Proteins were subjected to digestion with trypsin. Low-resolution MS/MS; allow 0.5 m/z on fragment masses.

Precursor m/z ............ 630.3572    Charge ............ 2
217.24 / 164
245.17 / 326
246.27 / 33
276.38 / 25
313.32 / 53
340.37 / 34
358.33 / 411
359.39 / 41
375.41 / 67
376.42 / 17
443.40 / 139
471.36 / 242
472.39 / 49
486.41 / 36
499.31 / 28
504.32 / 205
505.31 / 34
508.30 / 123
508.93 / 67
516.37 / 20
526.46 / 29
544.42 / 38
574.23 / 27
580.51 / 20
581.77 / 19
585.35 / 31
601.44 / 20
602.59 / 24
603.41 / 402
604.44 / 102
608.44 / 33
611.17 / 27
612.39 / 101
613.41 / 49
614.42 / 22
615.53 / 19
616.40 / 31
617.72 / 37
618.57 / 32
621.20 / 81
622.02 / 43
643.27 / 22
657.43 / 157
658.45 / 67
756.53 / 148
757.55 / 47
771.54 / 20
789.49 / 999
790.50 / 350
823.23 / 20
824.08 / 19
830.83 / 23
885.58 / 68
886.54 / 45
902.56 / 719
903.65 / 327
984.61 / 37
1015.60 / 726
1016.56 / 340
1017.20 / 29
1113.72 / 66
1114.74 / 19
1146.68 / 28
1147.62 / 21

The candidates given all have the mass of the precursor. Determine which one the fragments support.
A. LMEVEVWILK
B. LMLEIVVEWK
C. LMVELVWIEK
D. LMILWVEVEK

Choose D, LMILWVEVEK.

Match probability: 99%
Peak labels: 217.24 a(2), 245.17 b(2), 340.37 b(3)-H2O, 358.33 b(3), 359.39 b(3) 13C, 375.41 y(3), 376.42 y(3) 13C, 443.40 a(4), 471.36 b(4), 472.39 b(4) 13C, 486.41 y(4)-H2O, 504.32 y(4), 505.31 y(4) 13C, 508.30 y(8)++, 585.35 y(5)-H2O, 603.41 y(5), 604.44 y(5) 13C, 621.20 parent-H2O++, 657.43 b(5), 658.45 b(5) 13C, 756.53 b(6), 757.55 b(6) 13C, 771.54 y(6)-H2O, 789.49 y(6), 790.50 y(6) 13C, 902.56 y(7), 903.65 y(7) 13C, 984.61 b(8), 1015.60 y(8), 1016.56 y(8) 13C, 1113.72 b(9), 1114.74 b(9) 13C, 1146.68 y(9), 1147.62 y(9) 13C